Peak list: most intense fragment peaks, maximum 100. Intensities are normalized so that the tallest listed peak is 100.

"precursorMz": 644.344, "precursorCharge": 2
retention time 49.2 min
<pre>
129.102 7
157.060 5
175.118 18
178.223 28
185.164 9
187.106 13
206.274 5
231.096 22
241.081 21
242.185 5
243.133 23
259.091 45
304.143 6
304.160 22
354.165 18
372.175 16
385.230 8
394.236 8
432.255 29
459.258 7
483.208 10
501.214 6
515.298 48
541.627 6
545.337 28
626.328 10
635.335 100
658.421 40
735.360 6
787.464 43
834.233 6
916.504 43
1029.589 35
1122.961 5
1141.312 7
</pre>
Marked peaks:
mz,ion
175.12,y1+
304.16,y2+
432.26,y3+
545.34,y4+
658.42,y5+
787.46,y6+
394.24,y6++
916.50,y7+
1029.59,y8+
515.30,y8++
259.09,b2+
372.18,b3+
501.21,b4+
385.23,y6-H2O++
241.08,b2-H2O+
354.17,b3-H2O+
483.21,b4-H2O+
231.10,a2+
635.34,p-H2O++
242.19,int LK
243.13,int EL
Call: EELEELLKER, probability 99%
Formula: C55H94N14O21 | Calculated mass: 1286.6718 Da | Share of listed intensity explained: 83% | Cleavages seen: 8 of 9 | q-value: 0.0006 | Protein: RNA polymerase-binding protein RbpA (rbpA, A0QZ11) | Protein positions: 92-101 | Taxon: Mycolicibacterium smegmatis | Precursor neutral mass: 1286.673 Da | Residues whose order the peaks leave open: none

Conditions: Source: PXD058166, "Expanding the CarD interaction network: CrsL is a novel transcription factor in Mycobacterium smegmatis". The sample derives from Mycolicibacterium smegmatis. Sample conditions: material: cells; genotype: CarD-FLAG; treatment: anhydrotetracycline induction; dose: 1 ng/mL anhydrotetracycline; time: exponential phase (6 h); medium: Middlebrook 7H9 with 0.2% glycerol and 0.05% Tween 80; extract: anti-FLAG immunoprecipitation eluate. Proteolytic enzyme: trypsin. Note that the data were acquired on Orbitrap Fusion Lumos with HCD fragmentation.